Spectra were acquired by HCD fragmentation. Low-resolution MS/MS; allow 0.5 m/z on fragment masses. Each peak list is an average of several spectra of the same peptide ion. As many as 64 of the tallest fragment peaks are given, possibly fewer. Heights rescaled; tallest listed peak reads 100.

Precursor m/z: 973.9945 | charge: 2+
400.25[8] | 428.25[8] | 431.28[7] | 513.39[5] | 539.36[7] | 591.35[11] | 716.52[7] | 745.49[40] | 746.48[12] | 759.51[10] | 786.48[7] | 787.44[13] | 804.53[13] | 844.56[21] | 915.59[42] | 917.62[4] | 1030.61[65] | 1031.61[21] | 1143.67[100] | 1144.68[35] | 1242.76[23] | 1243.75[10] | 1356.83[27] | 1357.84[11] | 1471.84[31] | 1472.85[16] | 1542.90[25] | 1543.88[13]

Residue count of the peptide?
It has 19 residues.

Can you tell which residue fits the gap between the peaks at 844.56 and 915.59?
For a gap of 71.03, the match is alanine (A), with residue mass 71.04.

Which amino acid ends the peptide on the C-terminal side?
R (arginine).

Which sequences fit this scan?
* YGLAADNVIDAVLVDADGR [99%]

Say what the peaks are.
400.25 (y4-H2O) | 591.35 (b6) | 745.49 (y7) | 746.48 (y7 isotope) | 786.48 (b8-H2O) | 787.44 (b8-NH3) | 804.53 (b8) | 844.56 (y8) | 915.59 (y9) | 917.62 (b9) | 1030.61 (y10) | 1031.61 (y10 isotope) | 1143.67 (y11) | 1144.68 (y11 isotope) | 1242.76 (y12) | 1243.75 (y12 isotope) | 1356.83 (y13) | 1357.84 (y13 isotope) | 1471.84 (y14) | 1472.85 (y14 isotope) | 1542.90 (y15) | 1543.88 (y15 isotope)

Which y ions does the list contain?
y7, y8, y9, y10, y11, y12, y13, y14 and y15.

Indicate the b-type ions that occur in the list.
b6, b8 and b9.

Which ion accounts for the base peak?
The identity of the m/z 1143.67 peak is y11: the last 11 residues (IDAVLVDADGR), charge 1+.

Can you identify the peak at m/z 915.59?
m/z: 915.59 | Ion: y9 | Description: the last 9 residues (AVLVDADGR), charge 1+